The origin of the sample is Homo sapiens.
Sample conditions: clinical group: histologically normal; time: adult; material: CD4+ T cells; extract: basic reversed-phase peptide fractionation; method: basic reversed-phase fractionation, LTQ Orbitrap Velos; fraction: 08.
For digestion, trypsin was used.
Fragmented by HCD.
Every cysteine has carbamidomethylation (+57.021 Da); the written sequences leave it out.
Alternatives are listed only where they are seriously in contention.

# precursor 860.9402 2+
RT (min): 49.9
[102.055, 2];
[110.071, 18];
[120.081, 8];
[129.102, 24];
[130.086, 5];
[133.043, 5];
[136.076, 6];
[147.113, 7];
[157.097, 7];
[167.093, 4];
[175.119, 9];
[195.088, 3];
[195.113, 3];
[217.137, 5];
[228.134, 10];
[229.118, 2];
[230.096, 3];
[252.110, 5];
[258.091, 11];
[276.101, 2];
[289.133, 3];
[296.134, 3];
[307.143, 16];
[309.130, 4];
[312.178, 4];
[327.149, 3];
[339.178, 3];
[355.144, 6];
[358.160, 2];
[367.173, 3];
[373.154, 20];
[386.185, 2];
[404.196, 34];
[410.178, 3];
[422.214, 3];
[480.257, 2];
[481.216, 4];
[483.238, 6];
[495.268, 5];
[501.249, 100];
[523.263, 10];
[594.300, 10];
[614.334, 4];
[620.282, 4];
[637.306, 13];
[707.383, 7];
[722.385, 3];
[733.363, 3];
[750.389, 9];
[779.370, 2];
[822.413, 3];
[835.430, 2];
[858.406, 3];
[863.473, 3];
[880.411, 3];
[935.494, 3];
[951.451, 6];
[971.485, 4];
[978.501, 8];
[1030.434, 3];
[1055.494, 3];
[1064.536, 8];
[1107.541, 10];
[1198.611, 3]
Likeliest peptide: [Carbamyl]-IATGHNIIDELPPCK, probability 0.99
PTMs: carbamylation on the N-terminus | Precursor mass error: +2.6 ppm | Intensity explained: 76% | Cleavages seen: 12 of 14 | From protein: Synaptophysin-like protein 1 (SYPL1, Q16563) | Taxon: Homo sapiens | Neutral mass: 1719.866 Da
Peak identities: 147.113 = y1, 307.143 = y2, 404.196 = y3, 501.249 = y4, 614.334 = y5, 858.406 = y7, 971.485 = y8, 1198.611 = y10, 157.097 = b1, 228.134 = b2, 523.263 = b5, 637.306 = b6, 750.389 = b7, 863.473 = b8, 978.501 = b9, 1107.541 = b10, 130.086 = y1-NH3, 289.133 = y2-H2O, 386.185 = y3-H2O, 483.238 = y4-H2O, 620.282 = b6-NH3, 733.363 = b7-NH3, 779.370 = b14-NH3++, 129.102 = a1, 495.268 = a5, 167.093 = int. GH-CO, 195.088 = int. GH, 195.113 = int. PP, 229.118 = int. ID, 230.096 = int. PC-CO, 252.110 = int. HN, 258.091 = int. PC, 296.134 = int. TGH, 309.130 = int. GHN, 355.144 = int. PPC, 358.160 = int. IDE, 367.173 = int. ATGH, 410.178 = int. TGHN, 422.214 = int. GHNI, 102.055 = E immonium, 110.071 = H immonium, 133.043 = C(cam) immonium